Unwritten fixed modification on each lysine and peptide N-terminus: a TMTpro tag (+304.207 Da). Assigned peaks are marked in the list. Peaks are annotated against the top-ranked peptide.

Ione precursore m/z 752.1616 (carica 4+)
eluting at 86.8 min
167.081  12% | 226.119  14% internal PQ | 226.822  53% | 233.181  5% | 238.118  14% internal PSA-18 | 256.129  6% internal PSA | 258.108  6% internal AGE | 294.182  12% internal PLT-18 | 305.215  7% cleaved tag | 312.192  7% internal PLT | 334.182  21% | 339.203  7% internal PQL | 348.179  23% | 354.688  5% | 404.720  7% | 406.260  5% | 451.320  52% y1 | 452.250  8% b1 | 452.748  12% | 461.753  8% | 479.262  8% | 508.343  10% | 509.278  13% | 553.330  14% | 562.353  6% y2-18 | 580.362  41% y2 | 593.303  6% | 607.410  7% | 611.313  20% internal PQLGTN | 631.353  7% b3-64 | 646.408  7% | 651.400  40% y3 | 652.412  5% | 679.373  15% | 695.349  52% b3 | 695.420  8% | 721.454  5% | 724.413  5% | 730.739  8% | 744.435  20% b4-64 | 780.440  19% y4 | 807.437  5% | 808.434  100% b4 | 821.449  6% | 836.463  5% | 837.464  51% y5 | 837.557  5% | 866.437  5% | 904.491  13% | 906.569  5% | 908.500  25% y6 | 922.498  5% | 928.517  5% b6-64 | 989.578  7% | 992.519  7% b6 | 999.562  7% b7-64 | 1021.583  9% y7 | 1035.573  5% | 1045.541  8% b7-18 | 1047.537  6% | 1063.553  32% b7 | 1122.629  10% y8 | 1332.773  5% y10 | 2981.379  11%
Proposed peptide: M[Oxidation]GWLPSAPQLGTNPLTIAGEAEK
Confidence in the match: 99%
Elemental formula: C122[13C]14H219N29[15N]4O40S
Theoretical neutral mass: 3004.6189 Da
Precursor mass error: -0.5 ppm
Intensity explained: 64%
Bond coverage: 14 of 22
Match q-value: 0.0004
Precursor neutral mass: 3004.617 Da
Order not shown by the fragments: G2-W3, P5-S6, P8-N13, P14-L15

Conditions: Digestion was done with trypsin. Mass spectrometer: Orbitrap Fusion Lumos.